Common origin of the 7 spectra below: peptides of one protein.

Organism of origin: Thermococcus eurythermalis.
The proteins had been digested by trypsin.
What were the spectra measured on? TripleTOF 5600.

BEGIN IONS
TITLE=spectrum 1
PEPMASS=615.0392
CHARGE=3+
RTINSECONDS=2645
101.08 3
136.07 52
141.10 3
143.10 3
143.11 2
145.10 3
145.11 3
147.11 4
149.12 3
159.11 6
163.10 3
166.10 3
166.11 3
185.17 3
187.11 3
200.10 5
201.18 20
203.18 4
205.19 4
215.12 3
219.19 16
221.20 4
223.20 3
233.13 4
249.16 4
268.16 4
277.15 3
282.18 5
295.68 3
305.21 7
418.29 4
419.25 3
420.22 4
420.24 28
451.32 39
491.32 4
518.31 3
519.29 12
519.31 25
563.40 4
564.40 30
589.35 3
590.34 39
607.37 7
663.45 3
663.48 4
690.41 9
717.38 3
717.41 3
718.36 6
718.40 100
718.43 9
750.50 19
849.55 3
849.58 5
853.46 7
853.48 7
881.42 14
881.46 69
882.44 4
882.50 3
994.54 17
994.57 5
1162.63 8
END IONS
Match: [iTRAQ8plex]-DVAQYLVSVLK[iTRAQ8plex] - 99%
Peak identities: {"136.07": "imm(Y)", "187.11": "internal-VS", "200.10": "internal-AQ", "249.16": "internal-YL-CO", "277.15": "internal-YL", "305.21": "intact tag", "420.24": "b1", "451.32": "y1", "491.32": "a2", "519.31": "b2", "564.40": "y2", "590.34": "b3", "663.48": "y3", "690.41": "a4", "718.40": "b4", "750.50": "y4", "849.58": "y5", "881.46": "b5", "994.54": "b6", "1162.63": "b8-H2O"}

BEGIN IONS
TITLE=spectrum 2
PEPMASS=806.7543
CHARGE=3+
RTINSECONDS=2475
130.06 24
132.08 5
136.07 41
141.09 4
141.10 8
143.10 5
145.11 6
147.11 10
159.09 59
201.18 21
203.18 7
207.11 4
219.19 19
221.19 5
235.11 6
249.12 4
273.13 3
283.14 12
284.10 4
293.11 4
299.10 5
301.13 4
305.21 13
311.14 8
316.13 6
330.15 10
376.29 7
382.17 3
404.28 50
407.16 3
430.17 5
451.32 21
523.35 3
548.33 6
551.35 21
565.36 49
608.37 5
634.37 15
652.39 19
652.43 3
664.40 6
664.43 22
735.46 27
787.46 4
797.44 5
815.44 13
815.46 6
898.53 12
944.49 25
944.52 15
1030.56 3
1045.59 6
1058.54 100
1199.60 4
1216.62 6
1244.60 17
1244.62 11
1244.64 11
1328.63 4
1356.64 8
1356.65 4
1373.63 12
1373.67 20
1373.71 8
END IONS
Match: [iTRAQ8plex]-VFTYENWEFYAVNK[iTRAQ8plex] - 99%
Peak identities: {"136.07": "imm(Y)", "159.09": "imm(W)", "207.11": "internal-YA-CO", "235.11": "internal-YA", "249.12": "internal-FT", "273.13": "internal-NW-CO", "283.14": "internal-FY-CO", "293.11": "internal-YE", "301.13": "internal-NW", "311.14": "internal-FY", "316.13": "internal-WE", "376.29": "a1", "382.17": "internal-FYA", "404.28": "b1", "430.17": "internal-ENW", "451.32": "y1", "523.35": "a2", "548.33": "y2-NH3", "551.35": "b2", "565.36": "y2", "634.37": "b3-H2O", "652.39": "b3", "664.43": "y3", "735.46": "y4", "787.46": "a4", "797.44": "b4-H2O", "815.46": "b4", "898.53": "y5", "944.49": "b5", "1045.59": "y6", "1058.54": "b6", "1216.62": "a7", "1244.62": "b7", "1356.64": "b8-NH3", "1373.67": "b8"}

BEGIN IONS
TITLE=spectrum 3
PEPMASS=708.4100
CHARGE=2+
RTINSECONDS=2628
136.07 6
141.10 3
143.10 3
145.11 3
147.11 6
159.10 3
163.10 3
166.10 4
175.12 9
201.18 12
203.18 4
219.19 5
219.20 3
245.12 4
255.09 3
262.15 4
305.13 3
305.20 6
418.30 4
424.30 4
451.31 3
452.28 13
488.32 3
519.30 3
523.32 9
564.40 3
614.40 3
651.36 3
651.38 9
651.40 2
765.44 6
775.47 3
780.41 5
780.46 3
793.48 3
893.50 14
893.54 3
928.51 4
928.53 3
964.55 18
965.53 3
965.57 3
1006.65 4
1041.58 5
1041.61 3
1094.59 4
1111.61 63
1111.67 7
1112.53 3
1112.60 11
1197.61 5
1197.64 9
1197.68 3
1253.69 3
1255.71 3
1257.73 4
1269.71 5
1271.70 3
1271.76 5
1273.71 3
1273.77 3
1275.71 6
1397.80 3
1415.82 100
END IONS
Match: [iTRAQ8plex]-FALEYLISR - 99%
Peak identities: {"136.07": "imm(Y)", "175.12": "y1", "245.12": "y2-NH3", "262.15": "y2", "452.28": "b1", "488.32": "y4", "523.32": "b2", "651.38": "y5", "765.44": "b4", "893.50": "y7", "928.51": "b5", "964.55": "y8", "1041.58": "b6", "1415.82": "precursor"}

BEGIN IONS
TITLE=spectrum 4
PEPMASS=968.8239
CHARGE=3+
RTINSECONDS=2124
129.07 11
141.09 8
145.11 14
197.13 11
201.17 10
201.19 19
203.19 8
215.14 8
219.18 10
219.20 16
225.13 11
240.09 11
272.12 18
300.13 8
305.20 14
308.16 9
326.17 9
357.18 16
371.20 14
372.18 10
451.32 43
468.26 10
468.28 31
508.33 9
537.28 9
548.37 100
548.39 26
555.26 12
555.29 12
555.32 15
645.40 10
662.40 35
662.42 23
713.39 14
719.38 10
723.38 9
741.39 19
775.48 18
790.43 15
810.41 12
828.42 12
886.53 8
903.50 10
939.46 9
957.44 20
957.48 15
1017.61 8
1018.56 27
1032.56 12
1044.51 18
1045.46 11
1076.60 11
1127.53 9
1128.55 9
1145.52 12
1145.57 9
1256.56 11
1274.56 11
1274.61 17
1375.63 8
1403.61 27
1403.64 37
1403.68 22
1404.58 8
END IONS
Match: [iTRAQ8plex]-YSWSESTEEIEQLDQINPK[iTRAQ8plex] - 99%
Peak identities: {"357.18": "internal-QLD", "371.20": "internal-IEQ", "372.18": "internal-EEI", "451.32": "y1", "468.28": "b1", "548.37": "y2", "555.32": "b2", "645.40": "y3-NH3", "662.42": "y3", "713.39": "a3", "723.38": "b3-H2O", "741.39": "b3", "810.41": "b4-H2O", "828.42": "b4", "886.53": "y5-NH3", "939.46": "b5-H2O", "957.48": "b5", "1044.51": "b6", "1127.53": "b7-H2O", "1145.57": "b7", "1256.56": "b8-H2O", "1274.56": "b8", "1403.64": "b9"}

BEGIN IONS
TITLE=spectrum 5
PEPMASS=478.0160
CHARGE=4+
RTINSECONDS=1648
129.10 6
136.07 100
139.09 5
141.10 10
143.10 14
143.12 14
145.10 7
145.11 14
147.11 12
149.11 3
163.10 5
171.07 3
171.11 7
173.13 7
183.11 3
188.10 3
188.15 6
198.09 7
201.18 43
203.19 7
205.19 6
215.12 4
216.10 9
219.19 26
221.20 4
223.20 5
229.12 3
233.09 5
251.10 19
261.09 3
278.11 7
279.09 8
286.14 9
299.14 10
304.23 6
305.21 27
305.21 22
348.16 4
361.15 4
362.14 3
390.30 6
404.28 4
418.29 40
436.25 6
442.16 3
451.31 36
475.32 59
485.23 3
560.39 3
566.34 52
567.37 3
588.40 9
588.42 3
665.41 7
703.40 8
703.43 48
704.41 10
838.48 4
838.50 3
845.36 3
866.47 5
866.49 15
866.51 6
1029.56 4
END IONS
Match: [iTRAQ8plex]-LGLDYYNTVDK[iTRAQ8plex] - 99%
Peak identities: {"136.07": "imm(Y)", "143.12": "internal-GL-CO", "171.11": "internal-GL", "188.10": "internal-NT-CO", "198.09": "internal-NT-H2O", "216.10": "internal-NT", "251.10": "internal-DY-CO", "279.09": "internal-DY", "286.14": "internal-GLD", "305.21": "intact tag", "390.30": "a1", "418.29": "b1", "451.31": "y1", "475.32": "b2", "566.34": "y2", "588.40": "b3", "665.41": "y3", "703.43": "b4", "866.49": "b5", "1029.56": "b6"}

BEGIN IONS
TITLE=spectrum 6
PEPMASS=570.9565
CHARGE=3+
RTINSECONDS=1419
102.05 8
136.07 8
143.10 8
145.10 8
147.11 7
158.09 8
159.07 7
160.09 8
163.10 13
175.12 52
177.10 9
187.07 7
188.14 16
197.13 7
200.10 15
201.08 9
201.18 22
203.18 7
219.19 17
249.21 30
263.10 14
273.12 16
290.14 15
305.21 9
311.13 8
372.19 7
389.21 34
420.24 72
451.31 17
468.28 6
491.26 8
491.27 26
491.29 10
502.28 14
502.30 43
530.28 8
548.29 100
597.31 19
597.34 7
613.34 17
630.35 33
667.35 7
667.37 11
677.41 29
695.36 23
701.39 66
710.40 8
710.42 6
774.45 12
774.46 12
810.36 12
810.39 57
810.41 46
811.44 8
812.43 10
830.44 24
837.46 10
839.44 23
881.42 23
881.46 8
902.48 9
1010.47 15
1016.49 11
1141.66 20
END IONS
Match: [iTRAQ8plex]-DAGFDAEAQIVDR - 99%
Peak identities: {"102.05": "imm(E)", "158.09": "y1-NH3", "159.07": "internal-DA-CO", "175.12": "y1", "187.07": "internal-DA", "200.10": "internal-AQ", "201.08": "internal-AE", "263.10": "internal-FD", "273.12": "y2-NH3", "290.14": "y2", "372.19": "y3-NH3", "389.21": "y3", "420.24": "b1", "491.27": "b2", "502.30": "y4", "530.28": "b3-H2O", "548.29": "b3", "630.35": "y5", "695.36": "b4", "701.39": "y6", "810.39": "b5", "812.43": "y7-H2O", "830.44": "y7", "881.42": "b6", "1010.47": "b7", "1016.49": "y9"}

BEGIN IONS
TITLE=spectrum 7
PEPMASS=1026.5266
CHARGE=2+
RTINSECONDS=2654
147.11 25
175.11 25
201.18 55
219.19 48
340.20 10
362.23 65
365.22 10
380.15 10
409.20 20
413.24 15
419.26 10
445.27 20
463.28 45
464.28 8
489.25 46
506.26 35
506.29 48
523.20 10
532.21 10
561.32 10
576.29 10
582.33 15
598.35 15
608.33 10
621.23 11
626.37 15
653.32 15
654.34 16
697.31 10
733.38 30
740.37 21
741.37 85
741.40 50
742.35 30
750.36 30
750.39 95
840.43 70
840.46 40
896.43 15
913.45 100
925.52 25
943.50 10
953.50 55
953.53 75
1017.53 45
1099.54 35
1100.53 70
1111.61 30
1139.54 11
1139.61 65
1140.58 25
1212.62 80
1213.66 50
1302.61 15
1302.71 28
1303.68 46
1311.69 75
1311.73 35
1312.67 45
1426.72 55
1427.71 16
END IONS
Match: [iTRAQ8plex]-GTYDVLWYPFPAYR - 99%
Peak identities: {"362.23": "b1", "380.15": "internal-TYD", "445.27": "b2-H2O", "463.28": "b2", "489.25": "y4-NH3", "576.29": "internal-PFPAY", "598.35": "a3", "608.33": "b3-H2O", "733.38": "y6-NH3", "741.37": "b4", "750.39": "y6", "840.43": "b5", "896.43": "y7-NH3", "913.45": "y7", "953.53": "b6", "1017.53": "precursor-H2O^2+", "1099.54": "y8", "1111.61": "a7", "1139.61": "b7", "1212.62": "y9", "1311.69": "y10", "1426.72": "y11"}

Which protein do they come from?
Peptide ABC transporter substrate-binding protein (TEU_03185, A0A097QSJ9).

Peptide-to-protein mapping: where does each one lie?
YSWSESTEEIEQLDQINPK (240-258), GTYDVLWYPFPAYR (371-384), FALEYLISR (440-448), DVAQYLVSVLK (545-555), DAGFDAEAQIVDR (556-568), LGLDYYNTVDK (652-662), VFTYENWEFYAVNK (712-725).

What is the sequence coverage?
91 of its 808 residues (11%).